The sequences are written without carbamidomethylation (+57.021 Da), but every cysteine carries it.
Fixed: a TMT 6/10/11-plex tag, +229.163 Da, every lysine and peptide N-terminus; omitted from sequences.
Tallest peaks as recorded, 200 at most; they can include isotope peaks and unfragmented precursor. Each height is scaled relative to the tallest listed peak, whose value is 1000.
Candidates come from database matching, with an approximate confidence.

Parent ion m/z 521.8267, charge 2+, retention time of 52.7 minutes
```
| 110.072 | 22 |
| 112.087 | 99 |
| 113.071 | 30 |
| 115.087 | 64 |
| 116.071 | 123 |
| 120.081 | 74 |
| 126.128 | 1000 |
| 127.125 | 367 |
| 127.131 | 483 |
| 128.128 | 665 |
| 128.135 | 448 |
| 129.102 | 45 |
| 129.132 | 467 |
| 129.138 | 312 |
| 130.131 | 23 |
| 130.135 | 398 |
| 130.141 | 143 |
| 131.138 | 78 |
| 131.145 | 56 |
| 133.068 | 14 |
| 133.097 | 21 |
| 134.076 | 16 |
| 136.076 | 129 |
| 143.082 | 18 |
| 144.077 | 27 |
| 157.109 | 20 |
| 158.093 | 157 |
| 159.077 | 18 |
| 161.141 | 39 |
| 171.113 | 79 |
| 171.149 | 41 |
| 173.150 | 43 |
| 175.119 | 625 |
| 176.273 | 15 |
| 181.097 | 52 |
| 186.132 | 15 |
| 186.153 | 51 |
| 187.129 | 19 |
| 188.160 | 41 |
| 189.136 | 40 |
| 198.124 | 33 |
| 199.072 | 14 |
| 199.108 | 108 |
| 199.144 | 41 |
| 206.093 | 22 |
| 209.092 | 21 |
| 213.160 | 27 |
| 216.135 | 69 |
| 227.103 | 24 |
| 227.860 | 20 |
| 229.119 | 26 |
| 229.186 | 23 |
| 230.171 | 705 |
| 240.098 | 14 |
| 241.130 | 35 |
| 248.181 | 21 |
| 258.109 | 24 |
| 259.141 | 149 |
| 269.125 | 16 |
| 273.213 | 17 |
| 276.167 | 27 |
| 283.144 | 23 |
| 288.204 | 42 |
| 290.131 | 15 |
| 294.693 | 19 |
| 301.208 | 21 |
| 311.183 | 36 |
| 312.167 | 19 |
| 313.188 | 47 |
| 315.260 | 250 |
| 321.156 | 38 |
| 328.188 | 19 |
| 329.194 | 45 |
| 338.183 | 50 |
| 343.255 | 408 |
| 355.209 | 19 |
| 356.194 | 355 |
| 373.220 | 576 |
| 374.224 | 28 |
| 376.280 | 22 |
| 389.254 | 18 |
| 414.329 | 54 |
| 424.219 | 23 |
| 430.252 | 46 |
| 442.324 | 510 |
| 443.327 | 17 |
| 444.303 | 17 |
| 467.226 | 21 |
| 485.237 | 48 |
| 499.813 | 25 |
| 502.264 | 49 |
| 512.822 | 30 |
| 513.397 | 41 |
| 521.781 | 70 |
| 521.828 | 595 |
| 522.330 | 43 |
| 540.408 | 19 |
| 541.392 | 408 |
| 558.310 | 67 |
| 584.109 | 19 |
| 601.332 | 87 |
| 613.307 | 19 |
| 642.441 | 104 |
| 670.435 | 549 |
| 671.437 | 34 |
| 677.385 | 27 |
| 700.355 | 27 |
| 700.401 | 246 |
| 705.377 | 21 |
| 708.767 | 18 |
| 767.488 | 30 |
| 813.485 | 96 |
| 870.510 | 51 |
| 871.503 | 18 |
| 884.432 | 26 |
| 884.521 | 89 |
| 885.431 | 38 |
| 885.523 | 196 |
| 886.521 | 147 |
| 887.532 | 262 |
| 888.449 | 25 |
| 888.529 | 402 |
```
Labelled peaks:
ion	m/z
y1 +R	175.12
y2 +T	276.17
y3 +P	373.22
y4 +E	502.26
y5 +V	601.33
y6 +V	700.40
b1 +I	343.26
b2 +V	442.32
b3 +V	541.39
b4 +E	670.44
b5 +P	767.49
y1-H2O	157.11
y1-NH3	158.09
y2-NH3	259.14
y3-H2O	355.21
y3-NH3	356.19
y4-NH3	485.24
a1	315.26
a2	414.33
a3	513.40
a4	642.44
parent-H2O^2+	512.82
parent^2+	521.83
internal PT-CO	171.11
internal VV-CO	171.15
internal PT-H2O	181.10
internal PT	199.11
internal VV	199.14
internal EP-H2O	209.09
internal EP	227.10
internal VE	229.12
internal VVE	328.19
imm(R-NH3)	112.09
whole tag	230.17
reporter ion	126.13
reporter ion	127.13
reporter ion	127.13
reporter ion	128.13
reporter ion	128.14
reporter ion	129.13
reporter ion	129.14
reporter ion	130.13
reporter ion	130.14
reporter ion	130.14
reporter ion	131.14
reporter ion	131.15
y3 isotope	374.22
b2 isotope	443.33
parent^2+ isotope	522.33
b4 isotope	671.44
Shortlist: {"IVVEPTR": 0.99}
Modifications: only the fixed ones; Chemical formula: C44[13C]4H84N11[15N]O13; Monoisotopic mass: 1041.6385 Da; Precursor mass error: +0.3 ppm; Matched intensity: 77%; Backbone bonds with an ion: 6 of 6; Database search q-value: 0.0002; Protein match: JIL-1 anchoring and stabilizing protein, isoform A (Jasper, Q9VAA9); Species: Drosophila melanogaster; Neutral mass: 1041.639 Da; Residues the ladder does not order: none

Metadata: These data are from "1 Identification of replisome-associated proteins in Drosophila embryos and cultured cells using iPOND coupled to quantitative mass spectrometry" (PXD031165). Species of origin: Drosophila melanogaster. Experimental condition: extract: iPOND streptavidin pull-down of EdU-labelled nascent chromatin; multiplexed conditions: EdU pulse and thymidine chase replicates. The proteins had been digested by trypsin. The method of fragmentation was HCD.